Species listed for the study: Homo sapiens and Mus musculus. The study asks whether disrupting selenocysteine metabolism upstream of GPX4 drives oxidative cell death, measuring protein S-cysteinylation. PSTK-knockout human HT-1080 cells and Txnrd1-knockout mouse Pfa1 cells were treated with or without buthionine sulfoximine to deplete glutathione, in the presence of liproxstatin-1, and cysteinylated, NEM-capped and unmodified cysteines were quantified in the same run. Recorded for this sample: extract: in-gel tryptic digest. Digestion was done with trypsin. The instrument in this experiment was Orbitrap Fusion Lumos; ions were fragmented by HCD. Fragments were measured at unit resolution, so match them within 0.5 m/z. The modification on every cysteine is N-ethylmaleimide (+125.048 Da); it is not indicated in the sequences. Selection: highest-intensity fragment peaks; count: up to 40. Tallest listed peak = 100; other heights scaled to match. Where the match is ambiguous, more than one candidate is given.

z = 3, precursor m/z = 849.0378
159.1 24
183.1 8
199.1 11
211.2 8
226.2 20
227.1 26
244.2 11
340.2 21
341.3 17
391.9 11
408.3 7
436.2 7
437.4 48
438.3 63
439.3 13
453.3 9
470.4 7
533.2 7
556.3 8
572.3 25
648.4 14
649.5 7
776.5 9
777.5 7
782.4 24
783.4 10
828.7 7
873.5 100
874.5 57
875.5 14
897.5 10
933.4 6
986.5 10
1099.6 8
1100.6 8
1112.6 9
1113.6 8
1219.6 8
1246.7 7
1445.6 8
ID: WSWEDWSDCLSQDPESPKPK
Reliability: 0.90
PTMs: only the fixed ones
Molecular formula: C114H157N27O38S
Calculated mass: 2544.0904 Da
Intensity explained: 41%
Backbone bonds with an ion: 6 of 19
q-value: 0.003
Source protein: Nuclear cap-binding protein subunit 1 (NCBP1, Q09161)
Residues: 428-447
Organism: Homo sapiens
Observed mass: 2544.092 Da
Annotated peaks:
  159.1 immonium W
  226.2 y2-H2O
  227.1 y2-NH3
  244.2 y2
  391.9 y7++
  556.3 y5
  782.4 y7
  783.4 y7 iso1
  828.7 y14++
  873.5 b13-H2O++
  897.5 y8
  986.5 b15-H2O++
  1112.6 y10
  1113.6 y10 iso1